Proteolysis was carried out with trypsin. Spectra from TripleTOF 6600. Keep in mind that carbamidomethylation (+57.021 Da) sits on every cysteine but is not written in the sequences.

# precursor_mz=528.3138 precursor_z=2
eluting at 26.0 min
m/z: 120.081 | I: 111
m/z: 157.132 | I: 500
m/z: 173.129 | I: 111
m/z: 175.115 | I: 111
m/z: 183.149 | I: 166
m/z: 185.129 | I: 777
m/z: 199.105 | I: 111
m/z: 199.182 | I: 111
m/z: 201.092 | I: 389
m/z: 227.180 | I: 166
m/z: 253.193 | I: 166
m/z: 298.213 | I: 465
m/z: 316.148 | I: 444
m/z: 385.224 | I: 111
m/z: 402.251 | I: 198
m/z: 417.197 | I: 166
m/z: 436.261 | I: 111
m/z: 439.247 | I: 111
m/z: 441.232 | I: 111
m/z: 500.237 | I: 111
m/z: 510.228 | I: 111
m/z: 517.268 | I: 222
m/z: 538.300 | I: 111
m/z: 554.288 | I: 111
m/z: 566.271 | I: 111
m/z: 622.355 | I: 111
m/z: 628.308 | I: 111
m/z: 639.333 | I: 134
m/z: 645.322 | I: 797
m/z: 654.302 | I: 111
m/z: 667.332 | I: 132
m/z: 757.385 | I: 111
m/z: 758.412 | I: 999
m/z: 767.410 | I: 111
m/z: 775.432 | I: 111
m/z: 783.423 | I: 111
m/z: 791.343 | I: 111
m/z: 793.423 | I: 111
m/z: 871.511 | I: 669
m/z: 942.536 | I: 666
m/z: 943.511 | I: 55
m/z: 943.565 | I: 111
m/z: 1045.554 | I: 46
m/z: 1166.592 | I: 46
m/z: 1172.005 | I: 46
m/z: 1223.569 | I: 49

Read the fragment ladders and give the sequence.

Precursor (2+) at m/z 528.3138: neutral mass 1054.613 Da.

y series, read from the C-terminus, beginning at water plus a proton (19.018):
y? 402.251: +383.233 = an unresolved gap
y? 517.268: +115.017 = D
y? 645.322: +128.054 = Q
y? 758.412: +113.090 = L/I
y? 871.511: +113.099 = L/I
y? 942.536: +71.025 = A
What remains between the final y ion and the whole peptide (MH+)? 113.08 = L/I

Take a proton (1.007) as the start and read the b series from the N-terminus:
b2 185.129: +184.122 = tentatively A + L/I, order unknown
b3 298.213: +113.084 = L/I

Putting the steps together: LALLQD<383.233>. This is not a full sequence. Mass does not tell L from I, so L stands for either.

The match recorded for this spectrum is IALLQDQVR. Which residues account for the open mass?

The gap of 383.233 is QVR, calculated 383.228.
The peptide's calculated mass is 1054.613 Da.

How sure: 99%
Peak labels:
ion	m/z
y3	402.25
y4	517.27
y5	645.32
y6	758.41
y7	871.51
y7(2+)	436.26
y8	942.54
b2	185.13
b3	298.21
y3-17	385.22
y4-17	500.24
y5-17	628.31
a2	157.13